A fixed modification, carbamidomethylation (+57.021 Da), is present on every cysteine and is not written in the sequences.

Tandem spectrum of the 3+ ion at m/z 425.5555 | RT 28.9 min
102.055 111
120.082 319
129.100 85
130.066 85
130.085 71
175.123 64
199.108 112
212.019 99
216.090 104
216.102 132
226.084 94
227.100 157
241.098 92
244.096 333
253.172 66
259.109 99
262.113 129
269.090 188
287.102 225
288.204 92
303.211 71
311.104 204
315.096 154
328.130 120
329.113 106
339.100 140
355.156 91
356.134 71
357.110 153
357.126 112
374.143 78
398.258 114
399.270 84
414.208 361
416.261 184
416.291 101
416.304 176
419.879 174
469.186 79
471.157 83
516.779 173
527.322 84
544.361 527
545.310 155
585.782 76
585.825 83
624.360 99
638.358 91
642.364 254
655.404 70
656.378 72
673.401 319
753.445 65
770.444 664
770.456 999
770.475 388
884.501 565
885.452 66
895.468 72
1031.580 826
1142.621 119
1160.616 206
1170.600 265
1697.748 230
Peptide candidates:
1) NEFNPEQLRK 99%
Elemental formula: C55H87N17O18 | Error: +2.5 ppm | Intensity explained: 47% | Bonds covered: 8 of 9 | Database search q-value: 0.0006 | Measured neutral mass: 1273.645 Da | Residues the ladder does not order: R9-K10
Peak assignments: {"y2": 303.211, "y3": 416.304, "y4": 544.361, "y5": 673.401, "y6": 770.456, "y7": 884.501, "y8": 1031.580, "y9": 1160.616, "b2": 244.096, "y1-NH3": 130.085, "y3-NH3": 399.270, "y4-NH3": 527.322, "y5-H2O": 655.404, "y5-NH3": 656.378, "y6-NH3": 753.445, "y9-H2O": 1142.621, "b2-H2O": 226.084, "b3-NH3": 374.143, "a2": 216.102, "prec-NH3^3": 419.879, "E immonium": 102.055, "F immonium": 120.082}

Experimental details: Digestion enzyme: trypsin.